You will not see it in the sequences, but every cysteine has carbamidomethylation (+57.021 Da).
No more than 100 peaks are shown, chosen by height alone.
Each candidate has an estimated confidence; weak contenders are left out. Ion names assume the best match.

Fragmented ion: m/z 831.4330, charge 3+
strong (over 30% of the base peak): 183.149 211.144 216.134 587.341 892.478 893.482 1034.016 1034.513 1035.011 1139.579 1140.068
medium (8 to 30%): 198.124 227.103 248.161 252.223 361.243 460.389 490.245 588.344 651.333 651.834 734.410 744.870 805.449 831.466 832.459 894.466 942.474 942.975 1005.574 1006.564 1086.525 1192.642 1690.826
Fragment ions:
248.16,y2 +TK
361.24,y3 +I
587.34,y5 +PE
734.41,y6 +F
805.45,y7 +A
892.48,y8 +S
1005.57,y9 +I
1034.02,y18 2+
216.13,b2 +SK
651.33,b12 2+
651.83,y11-H2O 2+
198.12,b2-H2O
183.15,internal PL-CO
211.14,internal PL
227.10,internal PE
490.25,internal PSPHA
588.34,y5 isotope
893.48,y8 isotope
Proposed peptide: SKPLPSPHAEQEWISAFPEITK
Match probability: 0.90
Modified residues: none
Elemental formula: C115H174N28O34
Calculated monoisotopic mass: 2491.2747 Da
Precursor mass error: +1.0 ppm
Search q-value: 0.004
Organism: Ramazzottius varieornatus
Residues the ladder does not order: S1-K2, P3-L4, P5-E12, P18-E19, T21-K22

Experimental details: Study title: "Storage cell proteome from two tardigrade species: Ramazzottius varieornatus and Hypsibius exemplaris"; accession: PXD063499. Organisms in this study: Ramazzottius varieornatus and Hypsibius exemplaris. Conditions of this sample: material: storage cells; treatment: starved 48 h. Proteolysis was carried out with trypsin. MS2 spectra: HCD, acquired on Orbitrap Exploris 480.